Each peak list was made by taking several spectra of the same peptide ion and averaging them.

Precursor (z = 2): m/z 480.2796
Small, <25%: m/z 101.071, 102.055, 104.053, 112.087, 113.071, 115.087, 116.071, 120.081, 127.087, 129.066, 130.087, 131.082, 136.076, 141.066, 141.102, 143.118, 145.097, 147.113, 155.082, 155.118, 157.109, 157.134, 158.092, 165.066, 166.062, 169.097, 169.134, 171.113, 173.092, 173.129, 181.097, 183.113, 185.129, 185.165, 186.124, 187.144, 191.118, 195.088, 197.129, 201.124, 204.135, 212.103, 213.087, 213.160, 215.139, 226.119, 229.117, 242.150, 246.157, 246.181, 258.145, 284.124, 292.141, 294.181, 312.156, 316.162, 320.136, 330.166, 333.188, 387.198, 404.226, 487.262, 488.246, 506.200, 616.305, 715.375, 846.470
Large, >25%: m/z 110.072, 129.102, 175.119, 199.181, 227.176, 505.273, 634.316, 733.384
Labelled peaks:
175.119: y1 +R
246.157: y2 +A
333.188: y3 +S
404.226: y4 +A
505.273: y5 +T
634.316: y6 +E
733.384: y7 +V
846.470: y8 +I
227.176: b2 +II
157.109: y1-18
158.092: y1-17
316.162: y3-17
387.198: y4-17
487.262: y5-18
488.246: y5-17
616.305: y6-18
715.375: y7-18
199.181: a2
145.097: int TA-28
155.082: int TA-18
173.092: int TA
185.165: int IV-28
201.124: int VE-28
213.160: int IV
229.117: int VE
312.156: int VET-18
330.166: int VET
102.055: E immonium
112.087: R-17 immonium
Matches:
- IIVETASAR: 99%
Mods: none
From protein: Glutamate synthase [NADPH] large chain (gltB, P09831)
Residues: 649-657
Organism: Escherichia coli
Residues the ladder does not order: none

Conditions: The sample was prepared from Escherichia coli. Method used for fragmentation: HCD.